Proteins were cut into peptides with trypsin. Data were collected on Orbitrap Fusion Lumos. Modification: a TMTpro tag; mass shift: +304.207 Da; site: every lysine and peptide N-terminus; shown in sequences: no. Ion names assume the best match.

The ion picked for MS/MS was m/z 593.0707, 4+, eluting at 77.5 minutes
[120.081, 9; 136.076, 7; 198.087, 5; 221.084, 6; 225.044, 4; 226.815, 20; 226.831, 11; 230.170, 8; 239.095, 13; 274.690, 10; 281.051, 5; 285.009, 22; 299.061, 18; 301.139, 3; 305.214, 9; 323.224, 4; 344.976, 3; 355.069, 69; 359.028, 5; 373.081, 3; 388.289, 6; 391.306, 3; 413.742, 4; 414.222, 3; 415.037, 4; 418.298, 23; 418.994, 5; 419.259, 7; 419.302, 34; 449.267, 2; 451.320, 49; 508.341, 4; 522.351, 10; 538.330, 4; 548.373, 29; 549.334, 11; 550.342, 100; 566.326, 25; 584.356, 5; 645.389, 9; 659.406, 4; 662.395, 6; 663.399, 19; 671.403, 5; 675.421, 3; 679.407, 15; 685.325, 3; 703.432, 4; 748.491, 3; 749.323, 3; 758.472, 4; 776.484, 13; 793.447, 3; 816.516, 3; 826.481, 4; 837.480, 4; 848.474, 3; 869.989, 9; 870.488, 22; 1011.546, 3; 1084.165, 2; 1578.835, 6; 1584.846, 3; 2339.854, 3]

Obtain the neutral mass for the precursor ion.
Neutral mass: 2368.254 Da; formula: (m/z − 1.00728) × 4.

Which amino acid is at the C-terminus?
Lysine, symbol K.

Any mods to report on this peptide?
The answer is no.

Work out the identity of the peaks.
451.320 is y(1), 548.373 is y(2), 274.690 is y(2)++, 848.474 is y(5), 1011.546 is y(6), 419.259 is b(1), 566.326 is b(2), 679.407 is b(3), 826.481 is b(4), 659.406 is y(3)-NH3, 538.330 is a(2), 120.081 is imm F, 136.076 is imm Y, 305.214 is intact tag

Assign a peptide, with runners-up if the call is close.
1. NFIFSSSATVYGDQPK - 0.99

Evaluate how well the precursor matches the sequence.
Calc. m/z 593.0713, error -1.0 ppm.